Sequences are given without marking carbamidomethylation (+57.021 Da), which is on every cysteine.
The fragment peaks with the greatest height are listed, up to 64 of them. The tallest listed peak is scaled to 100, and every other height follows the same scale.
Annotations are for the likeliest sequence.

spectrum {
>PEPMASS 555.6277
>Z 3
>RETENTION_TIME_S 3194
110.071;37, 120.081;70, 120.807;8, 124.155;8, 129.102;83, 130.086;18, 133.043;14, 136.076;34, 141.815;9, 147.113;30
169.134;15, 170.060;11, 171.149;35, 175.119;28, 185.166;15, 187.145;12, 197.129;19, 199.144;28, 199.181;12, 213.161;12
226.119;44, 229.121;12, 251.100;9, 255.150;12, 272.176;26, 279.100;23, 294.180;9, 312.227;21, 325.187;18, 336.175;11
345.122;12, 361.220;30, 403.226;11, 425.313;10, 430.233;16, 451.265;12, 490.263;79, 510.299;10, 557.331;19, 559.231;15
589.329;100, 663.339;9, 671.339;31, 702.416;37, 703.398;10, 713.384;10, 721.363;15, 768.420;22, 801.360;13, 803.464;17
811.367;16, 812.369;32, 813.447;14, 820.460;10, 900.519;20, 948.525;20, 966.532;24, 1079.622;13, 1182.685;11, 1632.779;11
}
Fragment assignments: 129.102 [y1-H2O] | 171.149 [a2] | 671.339 [y7] | 147.113 [y1] | 199.144 [b2] | 312.227 [b3] | 130.086 [y1-NH3] | 430.233 [y4] | 133.043 [immonium C(cam)] | 336.175 [y7++] | 425.313 [b4]
Best candidate: VVLLPSCPGAPGSPGEK - 90%
Modifications: only the fixed ones | Formula: C73H121N19O23S | Protein's organism: Homo sapiens | Precursor neutral mass: 1663.861 Da | Residues the ladder does not order: P5-A10, P11-S13, P14-E16

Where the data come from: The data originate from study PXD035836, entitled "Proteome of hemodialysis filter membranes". The sample analysed here came from Homo sapiens. Conditions of this sample: material: hemodialysis membrane eluate; clinical group: end stage renal disease; treatment: hemodialysis; extract: chaotropic buffer elution; time: day 9; method: Orbitrap Exploris 480 with FAIMS. The protease used was trypsin. Fragmentation was done with HCD.